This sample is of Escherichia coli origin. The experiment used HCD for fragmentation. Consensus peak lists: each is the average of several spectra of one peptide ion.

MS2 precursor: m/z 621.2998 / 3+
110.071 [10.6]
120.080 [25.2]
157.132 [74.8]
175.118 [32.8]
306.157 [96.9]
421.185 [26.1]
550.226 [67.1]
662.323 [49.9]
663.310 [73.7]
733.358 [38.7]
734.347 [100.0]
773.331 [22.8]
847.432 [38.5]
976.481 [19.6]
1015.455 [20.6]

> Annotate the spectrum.
734.347 y_6, 306.157 y_2, 157.132 a_2, 663.310 y_5, 550.226 y_4, 847.432 y_7, 175.118 y_1, 421.185 y_3, 773.331 b_8, 1015.455 b_10, 976.481 y_8

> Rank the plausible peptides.
ALTEAN[Deamidated]GDIELAIEN[Deamidated]MR, probability 0.99

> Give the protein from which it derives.
Elongation factor Ts (tsf, P0A6P1), residues 26 to 42.